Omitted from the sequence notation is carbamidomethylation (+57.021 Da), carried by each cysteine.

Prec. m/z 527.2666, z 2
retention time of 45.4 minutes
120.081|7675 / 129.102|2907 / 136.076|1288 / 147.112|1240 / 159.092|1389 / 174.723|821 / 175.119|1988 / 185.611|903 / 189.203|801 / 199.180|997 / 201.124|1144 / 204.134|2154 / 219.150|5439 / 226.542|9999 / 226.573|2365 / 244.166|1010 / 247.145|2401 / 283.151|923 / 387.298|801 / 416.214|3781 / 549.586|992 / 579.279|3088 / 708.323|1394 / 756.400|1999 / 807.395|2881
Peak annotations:
| m/z | ion |
|---|---|
| 120.081 | immonium F |
| 129.102 | y_1-18 |
| 136.076 | immonium Y |
| 147.112 | y_1 |
| 204.134 | y_2 |
| 219.150 | a_2 |
| 247.145 | b_2 |
| 416.214 | y_4 |
| 579.279 | y_5 |
| 708.323 | y_6 |
| 807.395 | y_7 |
Call: FVVEYPDGK (secure, 99%)
Molecular formula: C50H72N10O15 | Theoretical neutral mass: 1052.5179 Da | Bond coverage: 6 of 8 | Stretches of unproven order: F1-V2, P6-D7

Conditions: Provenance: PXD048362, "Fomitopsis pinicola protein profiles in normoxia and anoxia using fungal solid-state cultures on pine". Organism(s): Fomitopsis pinicola. Proteolysis was carried out with trypsin. Data acquired on Orbitrap Exploris 480.